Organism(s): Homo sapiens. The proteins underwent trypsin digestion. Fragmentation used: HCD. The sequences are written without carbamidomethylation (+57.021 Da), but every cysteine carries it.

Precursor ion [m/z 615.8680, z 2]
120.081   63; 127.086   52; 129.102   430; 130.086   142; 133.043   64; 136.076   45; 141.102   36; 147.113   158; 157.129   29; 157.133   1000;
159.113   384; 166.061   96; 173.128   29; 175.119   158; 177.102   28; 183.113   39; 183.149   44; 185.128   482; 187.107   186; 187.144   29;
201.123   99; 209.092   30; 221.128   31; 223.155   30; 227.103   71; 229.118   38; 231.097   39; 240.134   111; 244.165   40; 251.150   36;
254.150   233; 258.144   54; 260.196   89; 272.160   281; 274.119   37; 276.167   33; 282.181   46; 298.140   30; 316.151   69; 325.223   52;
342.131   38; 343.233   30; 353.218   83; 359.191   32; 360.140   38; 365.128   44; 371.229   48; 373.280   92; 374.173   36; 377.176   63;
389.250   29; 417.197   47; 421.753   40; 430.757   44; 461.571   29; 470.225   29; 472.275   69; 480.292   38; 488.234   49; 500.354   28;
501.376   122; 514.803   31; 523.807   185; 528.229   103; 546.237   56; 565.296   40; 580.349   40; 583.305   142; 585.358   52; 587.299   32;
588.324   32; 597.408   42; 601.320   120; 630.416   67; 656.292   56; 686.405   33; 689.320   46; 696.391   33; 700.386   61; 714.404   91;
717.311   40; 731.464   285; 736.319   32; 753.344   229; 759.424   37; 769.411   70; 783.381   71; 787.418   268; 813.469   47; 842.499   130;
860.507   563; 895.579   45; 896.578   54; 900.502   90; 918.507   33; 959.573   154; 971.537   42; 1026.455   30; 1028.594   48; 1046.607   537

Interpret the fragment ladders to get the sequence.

The precursor m/z of 615.8680 at charge 2+ translates to a neutral mass of 1229.721 Da.

In the y series, reading runs from the C-terminus and begins at water plus a proton (19.018):
y1 147.113: +128.095 = K
y2 260.196: +113.083 = L/I
y3 373.280: +113.084 = L/I
y4 501.376: +128.096 = K
y5 630.416: +129.040 = E
y6 731.464: +101.048 = T
y7 860.507: +129.043 = E
y8 959.573: +99.066 = V
y9 1046.607: +87.034 = S
Interval from the last y ion to the full peptide (MH+): 184.12 = possibly A + L/I (order not shown)

Stepping through the b ions from the N-terminus, beginning from a proton (1.007):
b2 185.128: +184.121 = possibly A + L/I (order not shown)
b3 272.160: +87.032 = S
b4 371.229: +99.069 = V
b6 601.320: +230.091 = possibly E + T, or M + V (order not shown)
b? 971.537: +370.217 = a gap (residues unknown)
What remains between the final b ion and the whole peptide (MH+, less water)? 241.18 = possibly K + L/I (order not shown)

That gives [184.121]SVETEKLLK; these steps do not settle the rest. Any L could be I.

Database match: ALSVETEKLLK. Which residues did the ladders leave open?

- AL: calculated 184.121, observed 184.121
Whole peptide: calculated 1229.723 Da, measured 1229.721.

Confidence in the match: very strong, 99%
Peak annotations:
y1-H2O	129.102
y1-NH3	130.086
y1	147.113
a2	157.133
SV-CO internal	159.113
LS-CO internal	173.128
LS-H2O internal	183.113
b2	185.128
SV internal	187.107
LS internal	201.123
VE internal	229.118
ET internal	231.097
EK-H2O internal	240.134
a3	244.165
b3-H2O	254.150
EK internal	258.144
y2	260.196
b3	272.160
SVE-H2O internal	298.140
SVE internal	316.151
ETE-H2O internal	342.131
a4	343.233
b4-H2O	353.218
TEK internal	359.191
ETE internal	360.140
b4	371.229
y3	373.280
SVET internal	417.197
y7-H2O^2+	421.753
y7^2+	430.757
TEKL internal	472.275
y8^2+	480.292
ETEK internal	488.234
y4	501.376
y9-H2O^2+	514.803
y9^2+	523.807
y10^2+	580.349
b6-H2O	583.305
b6	601.320
y5	630.416
y6	731.464
y7-H2O	842.499
y7	860.507
y8	959.573
b9	971.537
y9-H2O	1028.594
y9	1046.607